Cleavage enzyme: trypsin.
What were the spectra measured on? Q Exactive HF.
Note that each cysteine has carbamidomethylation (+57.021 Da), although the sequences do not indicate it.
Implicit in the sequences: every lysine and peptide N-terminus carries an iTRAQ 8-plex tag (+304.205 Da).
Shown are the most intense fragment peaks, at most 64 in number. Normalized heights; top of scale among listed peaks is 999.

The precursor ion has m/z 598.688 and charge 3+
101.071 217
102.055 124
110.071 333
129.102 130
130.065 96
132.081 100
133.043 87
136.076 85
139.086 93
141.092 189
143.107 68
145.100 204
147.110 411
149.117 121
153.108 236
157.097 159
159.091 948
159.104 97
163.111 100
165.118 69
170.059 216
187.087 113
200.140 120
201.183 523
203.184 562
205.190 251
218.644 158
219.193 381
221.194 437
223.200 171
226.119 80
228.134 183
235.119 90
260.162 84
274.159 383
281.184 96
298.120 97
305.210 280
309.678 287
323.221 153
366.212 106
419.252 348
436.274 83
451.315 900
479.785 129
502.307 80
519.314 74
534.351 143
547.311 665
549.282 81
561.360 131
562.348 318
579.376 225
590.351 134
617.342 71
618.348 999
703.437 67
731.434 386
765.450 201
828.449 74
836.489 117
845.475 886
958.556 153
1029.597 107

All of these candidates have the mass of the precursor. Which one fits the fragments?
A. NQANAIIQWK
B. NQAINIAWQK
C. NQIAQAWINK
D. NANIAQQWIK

Option B: NQAINIAWQK.

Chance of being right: 99%
Fragment ions:
101.07,imm. Q
159.09,imm. W
200.14,int. IN-CO
228.13,int. IN
305.21,tag ion
419.25,b1
451.32,y1
519.31,a2
547.31,b2
561.36,y2-H2O
562.35,y2-NH3
579.38,y2
590.35,a3
618.35,b3
703.44,a4
731.43,b4
765.45,y3
828.45,b5-NH3
836.49,y4
845.48,b5
958.56,b6
1029.60,b7